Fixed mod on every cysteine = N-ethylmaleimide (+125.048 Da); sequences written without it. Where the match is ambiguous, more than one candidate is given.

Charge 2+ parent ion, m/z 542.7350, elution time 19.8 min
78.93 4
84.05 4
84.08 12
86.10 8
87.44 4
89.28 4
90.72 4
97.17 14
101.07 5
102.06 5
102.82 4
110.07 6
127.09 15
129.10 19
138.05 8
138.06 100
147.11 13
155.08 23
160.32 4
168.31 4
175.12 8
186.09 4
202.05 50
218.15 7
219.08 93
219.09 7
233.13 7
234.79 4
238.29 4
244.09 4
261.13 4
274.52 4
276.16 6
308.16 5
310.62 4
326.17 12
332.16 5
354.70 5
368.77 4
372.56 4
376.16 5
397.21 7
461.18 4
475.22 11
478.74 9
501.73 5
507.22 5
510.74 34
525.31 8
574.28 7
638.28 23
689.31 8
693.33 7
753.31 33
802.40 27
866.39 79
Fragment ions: 147.11 is y(1), 276.16 is y(2), 638.28 is y(5), 753.31 is y(6), 866.39 is y(7), 507.22 is y(8)²⁺, 219.08 is b(2), 332.16 is b(3), 129.10 is y(1)-H2O, 574.28 is y(5)-CH4SO, 689.31 is y(6)-CH4SO, 802.40 is y(7)-CH4SO, 475.22 is y(8)-CH4SO²⁺, 155.08 is b(2)-CH4SO, 510.74 is parent-CH4SO²⁺, 376.16 is int(M(+15.99)LD), 84.05 is imm. E-H2O, 84.08 is imm. K-NH3, 86.10 is imm. L/I, 101.07 is imm. Q, 102.06 is imm. E
Peptide call: AM(+15.99)LDSM(+15.99)QEK, very strong
PTMs: oxidation on M2 and oxidation on M6 | Formula: C42H73N11O18S2 | Calculated mass: 1083.4576 Da | Mass error: -2.0 ppm | Backbone bonds with an ion: 6 of 8 | Organism: Drosophila melanogaster | Neutral mass: 1083.455 Da | Stretches of unproven order: S5-Q7

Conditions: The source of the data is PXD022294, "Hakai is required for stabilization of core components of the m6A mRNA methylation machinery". Sample: Drosophila melanogaster. Sample conditions: strain: S2R+; material: cells; genotype: control knockdown (lacZ dsRNA). The proteins underwent trypsin digestion. Acquisition: HCD on Q Exactive Plus.